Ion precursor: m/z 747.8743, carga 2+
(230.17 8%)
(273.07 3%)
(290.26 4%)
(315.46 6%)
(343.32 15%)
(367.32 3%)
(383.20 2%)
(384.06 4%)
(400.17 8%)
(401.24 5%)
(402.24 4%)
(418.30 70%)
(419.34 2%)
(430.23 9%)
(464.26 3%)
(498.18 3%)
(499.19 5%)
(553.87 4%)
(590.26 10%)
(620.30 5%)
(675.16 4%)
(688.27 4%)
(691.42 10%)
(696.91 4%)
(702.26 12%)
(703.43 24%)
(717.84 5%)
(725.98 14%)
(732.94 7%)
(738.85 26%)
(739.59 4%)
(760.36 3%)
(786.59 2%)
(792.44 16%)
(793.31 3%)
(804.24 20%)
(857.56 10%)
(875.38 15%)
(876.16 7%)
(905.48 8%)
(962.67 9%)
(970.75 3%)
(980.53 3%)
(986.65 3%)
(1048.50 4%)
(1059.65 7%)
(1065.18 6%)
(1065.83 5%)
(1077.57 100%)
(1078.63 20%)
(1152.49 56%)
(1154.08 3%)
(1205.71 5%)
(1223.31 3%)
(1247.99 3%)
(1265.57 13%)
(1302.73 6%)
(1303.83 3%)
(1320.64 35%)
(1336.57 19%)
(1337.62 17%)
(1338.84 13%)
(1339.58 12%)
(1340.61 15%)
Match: [TMT6plex]-LSC[Carbamidomethyl]LTASDQDR [99%]
Chemical formula: C57[13C]4H104N17[15N]O23S
Calculated mass: 1493.7347 Da
Bonds covered: 10 of 10
Protein: Mitochondrial antiviral-signaling protein (Mavs, Q8VCF0)
Position in protein: 31-41
Protein's organism: Mus musculus
Specificity: one end was not made by the enzyme
Assigned peaks:
ion	m/z
y2-NH3	273.07
y2	290.26
a1	315.46
b1	343.32
y3-H2O	400.17
y3	418.30
y3 iso1	419.34
b2	430.23
b3	590.26
y5	620.30
y6	691.42
b4	703.43
p-H2O^2	738.85
b5-H2O	786.59
y7	792.44
y7 iso1	793.31
b5	804.24
b6-H2O	857.56
b6	875.38
y8	905.48
b7	962.67
y9-NH3	1048.50
b8-H2O	1059.65
b8	1077.57
b8 iso1	1078.63
y10	1152.49
b9	1205.71
b10-H2O	1302.73
b10-H2O iso1	1303.83
b10	1320.64

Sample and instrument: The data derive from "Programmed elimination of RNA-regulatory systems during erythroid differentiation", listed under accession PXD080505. The study covers Homo sapiens and Mus musculus. Enzyme: trypsin. Acquired with CID fragmentation. Fragment masses are of low resolution, good to about 0.5 m/z.